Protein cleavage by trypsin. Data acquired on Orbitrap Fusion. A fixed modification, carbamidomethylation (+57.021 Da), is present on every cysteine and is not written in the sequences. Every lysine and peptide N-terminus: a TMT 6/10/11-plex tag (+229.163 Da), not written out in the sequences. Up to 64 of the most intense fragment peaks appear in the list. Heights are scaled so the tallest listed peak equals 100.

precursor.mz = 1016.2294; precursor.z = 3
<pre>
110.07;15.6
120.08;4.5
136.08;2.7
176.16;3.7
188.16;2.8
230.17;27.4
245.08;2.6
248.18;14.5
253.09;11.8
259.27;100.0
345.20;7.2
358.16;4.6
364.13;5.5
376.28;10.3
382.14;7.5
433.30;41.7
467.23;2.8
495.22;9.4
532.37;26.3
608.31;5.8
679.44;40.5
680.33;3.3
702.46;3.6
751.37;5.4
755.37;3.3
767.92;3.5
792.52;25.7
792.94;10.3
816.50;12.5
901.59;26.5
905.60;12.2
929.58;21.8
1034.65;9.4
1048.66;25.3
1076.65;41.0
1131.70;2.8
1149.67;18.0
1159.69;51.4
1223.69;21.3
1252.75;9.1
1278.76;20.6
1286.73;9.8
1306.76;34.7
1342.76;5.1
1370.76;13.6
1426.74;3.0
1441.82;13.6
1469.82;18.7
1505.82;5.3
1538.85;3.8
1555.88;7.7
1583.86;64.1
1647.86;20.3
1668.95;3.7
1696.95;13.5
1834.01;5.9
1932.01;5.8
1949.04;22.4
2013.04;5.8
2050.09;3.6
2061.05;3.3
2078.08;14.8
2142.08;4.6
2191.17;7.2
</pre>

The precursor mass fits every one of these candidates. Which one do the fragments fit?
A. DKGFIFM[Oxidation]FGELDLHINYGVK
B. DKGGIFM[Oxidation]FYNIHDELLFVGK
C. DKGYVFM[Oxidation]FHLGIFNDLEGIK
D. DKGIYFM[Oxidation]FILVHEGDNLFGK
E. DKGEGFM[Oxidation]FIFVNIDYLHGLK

B fits best.

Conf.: 99%
Peaks accounted for: {"110.07": "imm(H)", "120.08": "imm(F)", "136.08": "imm(Y)", "230.17": "whole tag", "345.20": "b1", "358.16": "int DEL", "364.13": "int HDE-H2O", "376.28": "y1", "382.14": "int HDE", "433.30": "y2", "495.22": "int IHDE", "532.37": "y3", "679.44": "y4", "702.46": "b2", "792.52": "y5", "816.50": "b4", "901.59": "a5", "905.60": "y6", "929.58": "b5", "1034.65": "y7", "1048.66": "a6", "1076.65": "b6", "1149.67": "y8", "1159.69": "b7-CH4SO", "1223.69": "b7", "1286.73": "y9", "1306.76": "b8-CH4SO", "1342.76": "a8", "1370.76": "b8", "1469.82": "b9-CH4SO", "1583.86": "b10-CH4SO", "1647.86": "b10", "1696.95": "b11-CH4SO", "1834.01": "b12-CH4SO", "1949.04": "b13-CH4SO", "2013.04": "b13", "2078.08": "b14-CH4SO", "2142.08": "b14", "2191.17": "b15-CH4SO"}